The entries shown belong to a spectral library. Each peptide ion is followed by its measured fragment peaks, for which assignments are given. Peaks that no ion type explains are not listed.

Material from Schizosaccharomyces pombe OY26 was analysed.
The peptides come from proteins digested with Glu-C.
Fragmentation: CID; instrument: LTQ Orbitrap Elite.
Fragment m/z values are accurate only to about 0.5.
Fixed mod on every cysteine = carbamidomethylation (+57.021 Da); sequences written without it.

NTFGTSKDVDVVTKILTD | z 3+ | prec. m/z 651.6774
'235.03': 88 [y2]
'524.45': 81 [b10-H2O(2+)]
'533.34': 161 [b10(2+)]
'583.11': 301 [b11(2+)]
'589.40': 116 [y5]
'607.69': 84 [b17(3+) or y17-H2O(3+)]
'672.42': 91 [y6-H2O]
'683.27': 76 [b13(2+)]
'690.43': 434 [y6]
'691.55': 140 [y6 M+1]
'747.08': 75 [b14(2+)]
'771.46': 74 [y7-H2O]
'789.46': 316 [y7]
'790.46': 105 [y7 M+1]
'796.09': 236 [y15(2+)]
'803.72': 139 [b15(2+)]
'851.30': 86 [b8]
'860.38': 999 [b16(2+)]
'869.52': 225 [y16(2+)]
'1065.47': 107 [b10]
'1066.48': 50 [b10 M+1]
'1164.52': 69 [b11]
How sure: 0.99

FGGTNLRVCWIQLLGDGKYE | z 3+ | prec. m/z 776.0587
'496.22': 188 [y4]
'503.17': 96 [b9(2+)]
'596.45': 97 [b10(2+)]
'611.27': 135 [y5]
'644.26': 113 [b11-NH3(2+) or b11-H2O(2+)]
'653.07': 182 [b11(2+)]
'661.31': 68 [y11(2+)]
'668.24': 999 [y6]
'669.22': 295 [y6 M+1]
'717.04': 410 [b12(2+)]
'746.32': 78 [b7]
'820.91': 68 [b14-H2O(2+)]
'830.20': 356 [b14(2+)]
'845.53': 66 [b8]
'858.77': 164 [b15(2+)]
'894.41': 211 [y8]
'895.54': 134 [y8 M+1]
'915.94': 70 [b16(2+)]
'1008.45': 89 [b18(2+)]
'1022.47': 129 [y9]
'1023.63': 72 [y9 M+1]
'1090.07': 238 [y19(2+) or b19(2+)]
'1304.60': 66 [b11]
How sure: 0.99

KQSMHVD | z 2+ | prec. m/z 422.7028
'233.10': 278 [y2]
'239.10': 72 [b2-H2O]
'240.12': 82 [b2-NH3]
'306.66': 630 [b5(2+)]
'356.30': 544 [b6(2+)]
'358.69': 64 [y6(2+)]
'370.22': 161 [y3]
'475.25': 80 [b4]
'588.31': 249 [y5]
'589.31': 81 [y5 M+1]
'595.27': 326 [b5-NH3]
'596.32': 101 [b5-NH3 M+1]
'612.35': 999 [b5]
'613.35': 260 [b5 M+1]
'698.34': 114 [y6-H2O]
'699.32': 214 [y6-NH3]
'700.50': 71 [y6-NH3 M+1]
'716.34': 312 [y6]
'717.34': 79 [y6 M+1]
How sure: 0.99

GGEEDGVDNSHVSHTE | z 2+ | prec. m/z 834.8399
'455.20': 241 [y4-H2O]
'473.17': 228 [y4]
'554.24': 205 [y5-H2O]
'572.30': 189 [y5]
'626.22': 180 [b7-H2O]
'709.32': 290 [y6]
'710.90': 296 [b14(2+)]
'761.49': 400 [b15(2+)]
'796.31': 271 [y7]
'892.34': 176 [y8-H2O]
'910.40': 437 [y8]
'911.39': 164 [y8 M+1]
'1025.38': 999 [y9]
'1026.44': 470 [y9 M+1]
'1097.47': 192 [b11]
'1163.49': 156 [y11-H2O]
'1181.50': 509 [y11]
'1182.49': 194 [y11 M+1]
'1196.46': 304 [b12]
'1296.44': 176 [y12]
How sure: 0.99

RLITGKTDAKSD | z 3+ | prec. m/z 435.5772
'129.04': 224 [a1]
'210.91': 497 [y4(2+)]
'221.03': 154 [y2]
'349.11': 115 [y3]
'383.30': 280 [b3]
'391.45': 436 [b11(3+)]
'402.23': 182 [y4-H2O or y8-H2O(2+)]
'443.26': 121 [b8(2+)]
'478.74': 159 [b9(2+)]
'484.31': 216 [b4]
'535.20': 340 [y5]
'541.43': 478 [b5]
'543.02': 999 [b10(2+)]
'636.31': 360 [y6]
'637.34': 133 [y6 M+1]
'669.50': 472 [b6]
'670.48': 151 [b6 M+1]
How sure: 0.99